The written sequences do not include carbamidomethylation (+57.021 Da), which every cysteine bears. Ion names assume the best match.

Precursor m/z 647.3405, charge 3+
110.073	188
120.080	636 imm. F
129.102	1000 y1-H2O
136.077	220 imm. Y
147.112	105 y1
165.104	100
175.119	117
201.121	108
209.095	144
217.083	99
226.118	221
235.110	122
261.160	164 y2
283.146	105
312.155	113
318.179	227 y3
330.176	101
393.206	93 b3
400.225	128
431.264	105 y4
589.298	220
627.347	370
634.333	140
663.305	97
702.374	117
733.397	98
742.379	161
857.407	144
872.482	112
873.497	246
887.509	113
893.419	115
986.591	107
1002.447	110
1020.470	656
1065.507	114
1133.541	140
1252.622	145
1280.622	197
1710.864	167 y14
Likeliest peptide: TKYDDLRLEDLFIGNK (90%)
Modified residues: none
Elemental formula: C87H138N22O28
Mass error: -2.8 ppm
Share of listed intensity explained: 35%
Bonds covered: 6 of 15

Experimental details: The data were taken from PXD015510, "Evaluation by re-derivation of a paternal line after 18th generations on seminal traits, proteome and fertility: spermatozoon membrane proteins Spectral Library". The sample is from Oryctolagus cuniculus cuniculus. Sample conditions: strain: paternal line R; material: spermatozoa. Proteolysis was carried out with trypsin. Instrument used: TripleTOF 5600.